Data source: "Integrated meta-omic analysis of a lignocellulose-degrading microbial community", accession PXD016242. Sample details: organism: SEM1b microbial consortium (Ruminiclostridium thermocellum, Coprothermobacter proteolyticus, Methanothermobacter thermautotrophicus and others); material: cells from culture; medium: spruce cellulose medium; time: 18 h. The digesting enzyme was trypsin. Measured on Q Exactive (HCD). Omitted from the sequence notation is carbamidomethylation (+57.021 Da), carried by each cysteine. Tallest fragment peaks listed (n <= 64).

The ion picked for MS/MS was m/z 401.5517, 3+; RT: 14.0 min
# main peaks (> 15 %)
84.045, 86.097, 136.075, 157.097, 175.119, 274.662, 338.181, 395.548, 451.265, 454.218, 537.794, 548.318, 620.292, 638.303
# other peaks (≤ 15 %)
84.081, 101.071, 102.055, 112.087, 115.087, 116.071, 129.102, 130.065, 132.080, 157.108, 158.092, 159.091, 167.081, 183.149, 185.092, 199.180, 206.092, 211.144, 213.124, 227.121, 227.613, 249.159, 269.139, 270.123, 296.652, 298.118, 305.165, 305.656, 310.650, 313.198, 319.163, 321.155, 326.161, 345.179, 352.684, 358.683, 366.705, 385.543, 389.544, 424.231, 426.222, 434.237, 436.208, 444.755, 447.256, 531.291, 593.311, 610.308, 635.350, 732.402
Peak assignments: 175.119 [y1 +R] | 338.181 [y2 +Y] | 451.265 [y3 +L] | 548.318 [y4 +P] | 274.662 [y4++] | 635.350 [y5 +S] | 732.402 [y6 +P] | 366.705 [y6++] | 444.755 [y7++ +R] | 537.794 [y8++ +W] | 157.108 [y1-H2O] | 158.092 [y1-NH3] | 321.155 [y2-NH3] | 434.237 [y3-NH3] | 531.291 [y4-NH3] | 298.118 [b2-NH3] | 454.218 [b3-NH3] | 227.121 [b3-H2O++] | 227.613 [b3-NH3++] | 638.303 [b5-NH3] | 319.163 [b5-H2O++] | 424.231 [b7-H2O++] | 101.071 [a1] | 395.548 [precursor-H2O+++] | 157.097 [internal PS-CO] | 167.081 [internal PS-H2O] | 183.149 [internal PL-CO] | 185.092 [internal PS] | 211.144 [internal PL] | 84.045 [immonium Q-NH3] | 86.097 [immonium L/I] | 112.087 [immonium R-NH3] | 136.075 [immonium Y] | 159.091 [immonium W]
Candidate sequences:
1) QWRPSPLYR | secure
Elemental formula: C56H83N17O13; Calculated monoisotopic mass: 1201.6356 Da; Intensity explained: 76%; Cleavages seen: 8 of 8; From protein: Tryptophan synthase beta chain (trpB, A3DER4); Position in protein: 79-87; Organism: Acetivibrio thermocellus; Neutral mass: 1201.633 Da